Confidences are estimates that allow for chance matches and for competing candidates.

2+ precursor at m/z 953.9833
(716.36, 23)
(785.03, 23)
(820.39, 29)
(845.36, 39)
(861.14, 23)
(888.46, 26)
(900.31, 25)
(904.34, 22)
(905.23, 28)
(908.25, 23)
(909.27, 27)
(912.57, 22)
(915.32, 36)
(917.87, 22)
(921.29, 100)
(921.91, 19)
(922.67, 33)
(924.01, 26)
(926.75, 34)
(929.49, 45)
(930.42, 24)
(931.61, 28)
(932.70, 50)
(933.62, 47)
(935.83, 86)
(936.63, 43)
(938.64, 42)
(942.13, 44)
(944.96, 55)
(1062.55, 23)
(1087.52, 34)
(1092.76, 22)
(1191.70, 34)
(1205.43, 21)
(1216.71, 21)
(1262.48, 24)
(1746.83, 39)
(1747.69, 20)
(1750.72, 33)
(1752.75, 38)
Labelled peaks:
mz,ion
716.36,y6
845.36,y7 +E
1087.52,y9 +LE
1216.71,y10 +E
820.39,b4
1062.55,b6 +LE
1191.70,b7 +E
1262.48,b8 +A
915.32,b5-H2O
944.96,p-H2O^2+
Sequence: [TMTpro]-EQEELEEALEVER (99%)
Modified residues: a TMTpro tag on the N-terminus | Monoisotopic mass: 1905.9492 Da | Error: +1.5 ppm | Matched intensity: 24% | Cleavages seen: 5 of 12 | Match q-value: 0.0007 | From protein: CDK-activating kinase assembly factor MAT1 (MNAT1, P51948) | Protein positions: 143-155 | Species: Homo sapiens | Observed mass: 1905.952 Da

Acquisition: The sample analysed here came from Homo sapiens. Sample conditions: strain: neuroblastoma cell line expressing inducible ALK-BirA*; material: cells; extract: streptavidin pull-down of biotinylated proteins. Enzyme used for proteolysis: trypsin. Acquired on Orbitrap Fusion Lumos with CID. Fragment tolerance: 0.5 m/z.